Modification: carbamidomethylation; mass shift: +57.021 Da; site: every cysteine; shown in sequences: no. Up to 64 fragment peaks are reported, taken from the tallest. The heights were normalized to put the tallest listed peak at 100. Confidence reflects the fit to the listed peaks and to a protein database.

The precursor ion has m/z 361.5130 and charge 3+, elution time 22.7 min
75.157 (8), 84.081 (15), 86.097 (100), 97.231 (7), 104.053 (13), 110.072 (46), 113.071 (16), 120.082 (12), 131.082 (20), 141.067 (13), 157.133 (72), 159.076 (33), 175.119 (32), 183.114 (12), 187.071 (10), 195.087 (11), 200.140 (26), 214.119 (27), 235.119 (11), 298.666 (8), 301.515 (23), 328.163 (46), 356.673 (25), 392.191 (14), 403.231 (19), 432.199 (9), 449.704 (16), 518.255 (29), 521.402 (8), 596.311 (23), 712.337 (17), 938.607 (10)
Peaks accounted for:
175.119 → y1 +R
403.231 → y3 +LD
518.255 → y4 +D
328.163 → y5++ +H
712.337 → y6 +G
356.673 → y6++
392.191 → y7++ +A
449.704 → y8++ +D
157.133 → a2
159.076 → int DA-CO
187.071 → int DA
195.087 → int GH
86.097 → immonium L/I
110.072 → immonium H
Candidates:
- ALDAGHDLDR 99%
Molecular formula: C44H71N15O17; Theoretical neutral mass: 1081.5152 Da; Mass error: +1.8 ppm; Source protein: Fructose-1,6-bisphosphatase (glpX, A0ABY6IAY5); Residues: 260-269; Species: Streptomyces peucetius; Precursor neutral mass: 1081.517 Da; Residues whose order the peaks leave open: A1-L2, L8-D9

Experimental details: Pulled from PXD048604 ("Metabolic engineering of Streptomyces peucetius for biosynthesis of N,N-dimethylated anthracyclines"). Sample organism: Streptomyces peucetius subsp. caesius. For digestion, trypsin was used. Measured on Q Exactive HF (HCD).